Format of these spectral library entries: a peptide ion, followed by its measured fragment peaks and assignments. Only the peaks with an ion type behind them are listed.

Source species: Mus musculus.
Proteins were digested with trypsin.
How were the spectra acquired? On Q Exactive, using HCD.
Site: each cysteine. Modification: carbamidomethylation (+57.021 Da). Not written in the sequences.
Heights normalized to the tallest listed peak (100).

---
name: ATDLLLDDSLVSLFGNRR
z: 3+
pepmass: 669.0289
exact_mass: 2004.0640
data:
  145.097: 11  # a2
  155.081: 14  # b2-18
  173.092: 8  # b2
  173.128: 3  # int SL-28
  175.119: 7  # y1
  199.071: 2  # int TD-18
  199.180: 5  # int LL-28
  201.123: 10  # int SL
  217.081: 5  # int TD
  227.175: 5  # int LL
  229.117: 8  # int DL
  270.108: 32  # b3-18
  288.118: 39  # b3
  300.083: 2  # int DDS-18
  318.092: 3  # int DDS
  330.165: 7  # int TDL
  342.202: 7  # int DLL
  344.144: 2  # int LDD
  373.207: 13  # y6-17^2
  383.193: 3  # b4-18
  401.201: 15  # b4
  425.236: 2  # y7^2
  431.177: 4  # int LDDS
  443.247: 2  # int TDLL
  474.770: 2  # y8^2
  485.258: 4  # y4-17
  496.275: 2  # b5-18
  514.287: 5  # b5
  531.314: 2  # y9^2
  574.829: 44  # y10^2
  623.336: 2  # y11-18^2
  632.340: 37  # y11^2
  649.349: 2  # y5
  680.853: 2  # y12-18^2
  689.856: 38  # y12^2
  737.385: 2  # y13-18^2
  737.888: 3  # y13-17^2
  745.410: 2  # y6-17
  746.398: 100  # y13^2
  802.940: 65  # y14^2
  832.440: 13  # y7-17
  849.466: 3  # y7
  859.480: 22  # y15^2
  908.487: 3  # y16-17^2
  916.995: 37  # y16^2
  931.505: 7  # y8-17
  967.524: 2  # y17^2
  968.021: 3  # y17^2 isotope
  1044.594: 2  # y9-17
  1361.689: 2  # y12-17
Reliability: secure

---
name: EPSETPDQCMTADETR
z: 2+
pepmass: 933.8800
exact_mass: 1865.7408
data:
  175.119: 8  # y1
  185.092: 6  # int PS
  199.072: 5  # int SE-18
  199.108: 6  # a2
  209.092: 8  # b2-18
  213.087: 6  # int PD
  217.081: 19  # int SE
  276.167: 14  # y2
  296.123: 11  # b3-18
  300.118: 14  # int SET-18
  314.132: 4  # b3
  318.129: 14  # int SET
  341.146: 8  # int PDQ
  405.211: 18  # y3
  415.182: 4  # int PSET
  425.168: 11  # b4-18
  520.237: 14  # y4
  526.213: 21  # b5-18
  544.219: 8  # b5
  591.276: 13  # y5
  662.266: 30  # y11^2
  692.320: 25  # y6
  703.778: 4  # y12-18^2
  712.789: 11  # y12^2
  713.294: 13  # y12^2 isotope
  823.361: 11  # y7
  983.393: 22  # y8
  1026.381: 5  # b9-18
  1094.421: 9  # y9-17
  1111.451: 13  # y9
  1226.469: 9  # y10
  1227.481: 9  # y10 isotope
  1323.532: 100  # y11
  1424.575: 9  # y12
Reliability: secure